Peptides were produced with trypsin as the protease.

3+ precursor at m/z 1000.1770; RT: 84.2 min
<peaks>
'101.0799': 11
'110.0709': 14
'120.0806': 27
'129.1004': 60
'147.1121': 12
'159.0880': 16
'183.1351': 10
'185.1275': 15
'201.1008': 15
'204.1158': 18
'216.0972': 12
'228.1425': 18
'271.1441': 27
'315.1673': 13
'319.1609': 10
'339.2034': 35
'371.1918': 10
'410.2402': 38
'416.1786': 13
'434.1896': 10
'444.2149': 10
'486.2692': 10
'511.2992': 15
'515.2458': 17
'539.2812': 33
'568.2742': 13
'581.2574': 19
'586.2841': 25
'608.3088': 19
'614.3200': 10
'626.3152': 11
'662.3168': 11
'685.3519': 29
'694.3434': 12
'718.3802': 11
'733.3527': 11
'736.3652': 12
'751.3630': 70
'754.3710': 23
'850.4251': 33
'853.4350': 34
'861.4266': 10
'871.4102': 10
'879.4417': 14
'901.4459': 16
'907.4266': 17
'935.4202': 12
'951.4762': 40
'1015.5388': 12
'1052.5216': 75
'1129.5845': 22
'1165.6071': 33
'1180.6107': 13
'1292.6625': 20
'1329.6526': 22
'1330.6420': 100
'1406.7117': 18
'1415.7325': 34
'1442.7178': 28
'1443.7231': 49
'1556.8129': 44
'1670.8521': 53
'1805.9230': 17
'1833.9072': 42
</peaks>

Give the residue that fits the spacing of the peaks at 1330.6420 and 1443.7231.
Gap of 113.0811 observed, consistent with residue mass 113.0841 for leucine or isoleucine (L/I).

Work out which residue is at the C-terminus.
Lysine, symbol K.

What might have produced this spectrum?
1. KVWLSFTHDTDILNYLTTVGLFDDGK	very high

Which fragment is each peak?
* 147.11 = y(1)
* 319.16 = y(3)
* 434.19 = y(4)
* 581.26 = y(5)
* 694.34 = y(6)
* 751.36 = y(7)
* 850.43 = y(8)
* 951.48 = y(9)
* 1052.52 = y(10)
* 1165.61 = y(11)
* 1442.72 = y(13)
* 608.31 = b(10)(2+)
* 1330.64 = b(11)
* 1443.72 = b(12)
* 1556.81 = b(13)
* 1670.85 = b(14)
* 1833.91 = b(15)
* 129.10 = y(1)-H2O
* 416.18 = y(4)-H2O
* 733.35 = y(7)-H2O
* 1415.73 = a(12)
* 1805.92 = a(15)
* 486.27 = internal-VWLS
* 110.07 = Imm-H
* 120.08 = Imm-F

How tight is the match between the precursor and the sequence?
The calculated m/z equals 1000.1781; accordingly, the error equals -1.1 ppm.

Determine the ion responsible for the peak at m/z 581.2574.
Peak m/z 581.2574 -> y(5): the last 5 residues (FDDGK), charge 1+.

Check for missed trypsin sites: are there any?
1, after K1.